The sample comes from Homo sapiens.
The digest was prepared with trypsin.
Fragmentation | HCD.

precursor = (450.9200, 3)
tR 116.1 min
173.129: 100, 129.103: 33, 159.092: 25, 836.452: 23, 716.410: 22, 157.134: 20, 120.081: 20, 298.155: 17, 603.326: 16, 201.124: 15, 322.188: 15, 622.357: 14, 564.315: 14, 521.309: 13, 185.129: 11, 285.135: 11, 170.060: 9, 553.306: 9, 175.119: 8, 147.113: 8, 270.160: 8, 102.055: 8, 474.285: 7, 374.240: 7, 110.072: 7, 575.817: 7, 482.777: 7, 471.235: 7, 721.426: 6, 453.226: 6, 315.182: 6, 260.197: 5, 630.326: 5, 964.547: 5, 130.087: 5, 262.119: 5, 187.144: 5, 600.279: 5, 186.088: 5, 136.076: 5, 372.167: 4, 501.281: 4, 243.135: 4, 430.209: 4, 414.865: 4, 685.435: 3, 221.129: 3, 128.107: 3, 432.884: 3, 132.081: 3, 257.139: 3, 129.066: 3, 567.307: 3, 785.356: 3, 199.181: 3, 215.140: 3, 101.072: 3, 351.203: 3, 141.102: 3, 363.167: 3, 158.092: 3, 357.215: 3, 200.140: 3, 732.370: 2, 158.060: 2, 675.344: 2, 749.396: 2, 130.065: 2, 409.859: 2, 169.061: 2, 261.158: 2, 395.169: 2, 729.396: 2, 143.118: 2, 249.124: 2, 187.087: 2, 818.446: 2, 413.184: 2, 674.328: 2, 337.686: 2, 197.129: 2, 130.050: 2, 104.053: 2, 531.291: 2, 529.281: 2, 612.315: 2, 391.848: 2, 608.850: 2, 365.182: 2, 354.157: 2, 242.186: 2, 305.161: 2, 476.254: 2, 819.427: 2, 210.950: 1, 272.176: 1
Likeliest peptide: SLWKDVTFNLK, 99%
Modifications: none; Formula: C64H99N15O17; Monoisotopic mass: 1349.7343 Da; Source protein: Oxysterol-binding protein-related protein 9 (OSBPL9, Q96SU4); Location: 667-677; Species: Homo sapiens; Order taken from the database: S1-L2
Labelled peaks:
F immonium	120.081
y1-H2O	129.103
y1-NH3	130.087
y1	147.113
W immonium	159.092
a2	173.129
b2	201.124
int. TF-CO	221.129
y2-H2O	242.186
int. TF	249.124
y2	260.197
y4^2	261.158
int. FN	262.119
int. WK	315.182
y8^3	322.188
y3-NH3	357.215
int. TFN	363.167
y3	374.240
int. WKD	430.209
int. TFNL	476.254
y8^2	482.777
y4	521.309
int. WKDV	529.281
y9-NH3^2	567.307
y9^2	575.817
b5-H2O	612.315
y5	622.357
b5	630.326
y6	721.426
b6	729.396
y7-H2O	818.446
y7-NH3	819.427
y7	836.452
y8	964.547